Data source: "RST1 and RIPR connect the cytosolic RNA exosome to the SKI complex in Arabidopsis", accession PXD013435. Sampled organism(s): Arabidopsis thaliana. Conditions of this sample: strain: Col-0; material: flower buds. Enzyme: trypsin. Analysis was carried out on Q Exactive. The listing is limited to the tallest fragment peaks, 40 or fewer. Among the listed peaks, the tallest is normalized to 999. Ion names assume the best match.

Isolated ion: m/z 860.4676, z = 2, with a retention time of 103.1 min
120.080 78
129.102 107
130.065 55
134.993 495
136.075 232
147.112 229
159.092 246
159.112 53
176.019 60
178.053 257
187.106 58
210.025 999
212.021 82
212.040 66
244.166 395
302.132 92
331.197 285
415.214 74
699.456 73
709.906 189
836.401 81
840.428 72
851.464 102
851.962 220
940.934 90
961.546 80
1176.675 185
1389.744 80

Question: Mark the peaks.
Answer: y1 +K = 147.112, y2 +P = 244.166, y3 +S = 331.197, y6 +RLV = 699.456, y8 +FD = 961.546, y10 +SK = 1176.675, y12++ +LE = 709.906, b2 +VS = 187.106, b3 +D = 302.132, b4 +L = 415.214, b12 = 1389.744, y1-H2O = 129.102, a2 = 159.112, parent-H2O++ = 851.464, parent-NH3++ = 851.962, imm(F) = 120.080

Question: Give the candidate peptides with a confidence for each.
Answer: VSDLESKFDRLVSPK
Certainty: confident, 99%
Alternative assignments: none

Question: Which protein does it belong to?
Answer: BAG family molecular chaperone regulator 7 (BAG7, Q9LVA0), residues 96 to 110 (shared; other genes: 3).

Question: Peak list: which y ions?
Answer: y1, y2, y3, y6, y8, y10 and y12.

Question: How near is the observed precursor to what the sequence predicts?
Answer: m/z calculated: 860.4674. Resulting error: +0.2 ppm.